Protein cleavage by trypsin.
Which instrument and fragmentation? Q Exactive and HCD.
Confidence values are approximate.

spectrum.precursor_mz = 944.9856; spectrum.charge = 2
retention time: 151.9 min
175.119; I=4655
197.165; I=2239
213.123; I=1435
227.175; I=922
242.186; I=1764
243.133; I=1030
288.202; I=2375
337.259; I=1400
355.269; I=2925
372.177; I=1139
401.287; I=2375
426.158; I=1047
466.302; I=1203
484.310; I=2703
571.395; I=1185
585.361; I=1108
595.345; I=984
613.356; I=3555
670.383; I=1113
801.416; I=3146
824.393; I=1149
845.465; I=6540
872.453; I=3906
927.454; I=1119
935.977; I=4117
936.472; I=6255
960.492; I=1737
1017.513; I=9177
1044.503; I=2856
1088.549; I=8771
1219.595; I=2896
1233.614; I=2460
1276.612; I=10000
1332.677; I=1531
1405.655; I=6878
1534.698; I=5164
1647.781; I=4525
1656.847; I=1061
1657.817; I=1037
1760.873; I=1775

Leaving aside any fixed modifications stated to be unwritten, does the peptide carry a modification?
Yes, as follows: carbamidomethylation on C12.

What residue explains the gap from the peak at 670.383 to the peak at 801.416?
It works out to 131.033, which fits methionine (M) (residue mass 131.040).

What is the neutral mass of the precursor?
It comes to 1887.957 Da, via (m/z − 1.00728) × 2.

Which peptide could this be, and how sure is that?
KLLEEGMAGDNC(cam)GLLLR (secure)

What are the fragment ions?
- y1, 175.12
- y2, 288.20
- y3, 401.29
- y5, 571.40
- y7, 845.47
- y8, 960.49
- y9, 1017.51
- y10, 1088.55
- y11, 1219.60
- y12, 1276.61
- y13, 1405.66
- y14, 1534.70
- y15, 1647.78
- y15²⁺, 824.39
- y16, 1760.87
- b2, 242.19
- b3, 355.27
- b4, 484.31
- b5, 613.36
- b6, 670.38
- b7, 801.42
- b8, 872.45
- b10, 1044.50
- b3-H2O, 337.26
- b4-H2O, 466.30
- b5-H2O, 595.35
- a5, 585.36
- p-H2O²⁺, 935.98
- p-NH3²⁺, 936.47
- int. LL, 227.18
- int. LE, 243.13
- int. LEE, 372.18

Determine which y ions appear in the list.
y1, y2, y3, y5, y7, y8, y9, y10, y11, y12, y13, y14, y15 and y16.